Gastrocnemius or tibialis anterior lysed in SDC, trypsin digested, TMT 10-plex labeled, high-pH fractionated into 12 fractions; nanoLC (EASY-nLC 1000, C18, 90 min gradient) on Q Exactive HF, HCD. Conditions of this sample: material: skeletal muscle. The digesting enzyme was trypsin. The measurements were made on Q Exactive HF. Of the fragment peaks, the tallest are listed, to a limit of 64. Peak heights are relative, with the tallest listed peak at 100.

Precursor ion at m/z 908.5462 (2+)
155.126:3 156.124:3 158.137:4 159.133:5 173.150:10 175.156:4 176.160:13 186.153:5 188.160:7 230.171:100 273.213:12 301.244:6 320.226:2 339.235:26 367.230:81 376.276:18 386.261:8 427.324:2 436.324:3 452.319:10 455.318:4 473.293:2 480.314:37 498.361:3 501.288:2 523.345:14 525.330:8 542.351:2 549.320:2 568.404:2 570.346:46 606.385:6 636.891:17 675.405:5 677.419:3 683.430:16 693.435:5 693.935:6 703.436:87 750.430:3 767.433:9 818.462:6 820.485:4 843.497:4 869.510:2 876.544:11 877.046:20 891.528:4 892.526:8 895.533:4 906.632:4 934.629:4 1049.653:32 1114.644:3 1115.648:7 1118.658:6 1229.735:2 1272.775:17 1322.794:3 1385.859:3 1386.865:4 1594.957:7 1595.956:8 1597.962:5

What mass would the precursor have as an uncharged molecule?
Take the m/z, subtract 1.00728, multiply what remains by 2, and you get 1815.078 Da.

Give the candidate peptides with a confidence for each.
(+229.16)-HLPK(+229.16)DPM(+15.99)FK(+229.16) (99%)

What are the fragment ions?
230.171 [cleaved tag]; 339.235 [a1+]; 367.230 [b1+]; 376.276 [y1+]; 452.319 [a2+]; 480.314 [b2+]; 523.345 [y2+]; 525.330 [b5++]; 568.404 [internal LPK(+229.16)]; 570.346 [internal PK(+229.16)D]; 606.385 [y3-CH4SO+]; 683.430 [internal LPK(+229.16)D]; 703.436 [y4-CH4SO+]; 767.433 [y4+]; 818.462 [y5-CH4SO+]; 876.544 [prec-CH4SO++]; 877.046 [prec-CH4SO++ iso1]; 906.632 [a4+]; 934.629 [b4+]; 1049.653 [b5+]; 1229.735 [b7-CH4SO+]; 1272.775 [y7-CH4SO+]; 1385.859 [y8-CH4SO+]; 1386.865 [y8-CH4SO+ iso1]

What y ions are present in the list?
y1, y2 and y4.